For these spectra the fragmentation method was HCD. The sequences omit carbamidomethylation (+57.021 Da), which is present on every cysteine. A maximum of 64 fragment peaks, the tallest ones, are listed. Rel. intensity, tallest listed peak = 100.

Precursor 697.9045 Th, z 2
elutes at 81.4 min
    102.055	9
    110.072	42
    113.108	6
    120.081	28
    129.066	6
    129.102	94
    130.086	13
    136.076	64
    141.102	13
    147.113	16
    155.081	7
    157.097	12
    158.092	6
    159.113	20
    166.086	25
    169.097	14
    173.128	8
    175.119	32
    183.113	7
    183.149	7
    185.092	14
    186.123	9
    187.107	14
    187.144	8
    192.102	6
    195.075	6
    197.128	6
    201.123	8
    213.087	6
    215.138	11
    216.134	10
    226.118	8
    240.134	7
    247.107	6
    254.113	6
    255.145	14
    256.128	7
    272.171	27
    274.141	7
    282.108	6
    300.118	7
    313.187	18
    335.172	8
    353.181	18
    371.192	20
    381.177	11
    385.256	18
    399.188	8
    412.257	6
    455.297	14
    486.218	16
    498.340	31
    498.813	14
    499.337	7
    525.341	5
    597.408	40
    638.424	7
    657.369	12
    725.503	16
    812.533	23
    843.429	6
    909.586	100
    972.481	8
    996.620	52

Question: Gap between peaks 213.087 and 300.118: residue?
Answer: Here the gap is 87.031, a match for serine (S) with its residue mass of 87.032.

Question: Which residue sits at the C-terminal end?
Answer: That is arginine (R).

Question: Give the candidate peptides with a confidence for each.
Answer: (pyro)-QTSVSPSKVILPR
Confidence: 99%

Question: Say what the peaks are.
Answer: 175.119 y1; 272.171 y2; 385.256 y3; 498.340 y4; 597.408 y5; 725.503 y6; 812.533 y7; 909.586 y8; 455.297 y8^2; 996.620 y9; 498.813 y9^2; 213.087 b2; 300.118 b3; 399.188 b4; 486.218 b5; 158.092 y1-17; 255.145 y2-17; 195.075 b2-18; 282.108 b3-18; 381.177 b4-18; 185.092 a2; 371.192 a4; 159.113 internal SV-28; 169.097 internal SV-18; 187.107 internal SV; 216.134 internal SK; 256.128 internal SVS-18; 274.141 internal SVS; 313.187 internal PSK; 412.257 internal PSKV; 525.341 internal PSKVI; 638.424 internal PSKVIL

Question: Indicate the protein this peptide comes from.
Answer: Intercellular adhesion molecule 1 (ICAM1, P05362), residues 28 to 40.

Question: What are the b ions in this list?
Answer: b2, b3, b4 and b5.

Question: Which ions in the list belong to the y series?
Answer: y1, y2, y3, y4, y5, y6, y7, y8 and y9.